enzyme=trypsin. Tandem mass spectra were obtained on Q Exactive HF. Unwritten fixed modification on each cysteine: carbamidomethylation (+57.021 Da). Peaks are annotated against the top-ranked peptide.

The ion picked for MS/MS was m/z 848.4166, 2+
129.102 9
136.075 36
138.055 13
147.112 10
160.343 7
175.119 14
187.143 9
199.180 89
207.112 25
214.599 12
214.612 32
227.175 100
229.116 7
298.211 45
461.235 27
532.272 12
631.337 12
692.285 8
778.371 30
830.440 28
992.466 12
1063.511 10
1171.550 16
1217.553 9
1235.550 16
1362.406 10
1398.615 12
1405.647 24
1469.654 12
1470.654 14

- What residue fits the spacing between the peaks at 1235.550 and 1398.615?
  The match is tyrosine (Y): gap 163.065, residue mass 163.063.

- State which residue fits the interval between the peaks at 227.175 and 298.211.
  The spacing comes out at 71.036. That corresponds to alanine (A), residue mass 71.037.

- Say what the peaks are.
  147.112: y_1 +K, 461.235: y_5, 532.272: y_6 +A, 631.337: y_7 +V, 778.371: y_8 +M(ox), 992.466: y_10 +DV, 1063.511: y_11 +A, 1235.550: y_13 +GD, 1398.615: y_14 +Y, 1469.654: y_15 +A, 227.175: b_2 +II, 298.211: b_3 +A, 129.102: y_1-H2O, 1171.550: y_13-CH4SO, 1217.553: y_13-H2O, 1405.647: y_15-CH4SO, 199.180: a_2, 136.075: Imm-Y, 1470.654: y_15 iso1

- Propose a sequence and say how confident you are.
  IIAYGDADVM(ox)VAGGAEK
Estimated probability: 99%